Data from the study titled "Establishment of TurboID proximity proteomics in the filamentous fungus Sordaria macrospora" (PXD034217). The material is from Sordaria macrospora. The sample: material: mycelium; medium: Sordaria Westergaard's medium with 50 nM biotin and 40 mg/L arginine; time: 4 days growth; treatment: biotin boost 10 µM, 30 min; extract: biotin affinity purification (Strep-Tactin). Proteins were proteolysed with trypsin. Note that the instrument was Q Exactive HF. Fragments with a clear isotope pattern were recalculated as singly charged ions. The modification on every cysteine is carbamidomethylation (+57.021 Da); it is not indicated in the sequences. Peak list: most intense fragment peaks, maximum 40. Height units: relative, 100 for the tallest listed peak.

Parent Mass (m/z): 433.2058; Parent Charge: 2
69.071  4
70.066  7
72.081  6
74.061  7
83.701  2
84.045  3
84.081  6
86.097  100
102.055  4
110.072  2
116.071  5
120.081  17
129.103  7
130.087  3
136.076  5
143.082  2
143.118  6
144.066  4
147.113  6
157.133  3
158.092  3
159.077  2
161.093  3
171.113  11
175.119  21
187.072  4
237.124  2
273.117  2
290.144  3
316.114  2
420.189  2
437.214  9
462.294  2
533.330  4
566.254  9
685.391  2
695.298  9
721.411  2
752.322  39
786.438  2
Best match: IGEEFDR (confidence 0.99)
Modified residues: none | Elemental formula: C37H56N10O14 | Theoretical neutral mass: 864.3977 Da | Precursor mass error: -0.8 ppm | Intensity explained: 74% | Bond coverage: 6 of 6 | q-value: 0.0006 | Protein match: MYG1 protein (SMACR_06284, A0A8S9A3L3) | Position in protein: 208-214 | Taxon: Sordaria macrospora | Observed mass: 864.397 Da | Order not fixed by the main ion series: none
Peak identities: 84.045 = E-H2O immonium; 86.097 = L/I immonium; 102.055 = E immonium; 120.081 = F immonium; 143.118 = a2; 158.092 = y1-NH3; 159.077 = int GE-CO; 171.113 = b2; 175.119 = y1; 187.072 = int GE; 273.117 = y2-NH3; 290.144 = y2; 316.114 = int GEE; 420.189 = y3-NH3; 437.214 = y3; 566.254 = y4; 695.298 = y5; 752.322 = y6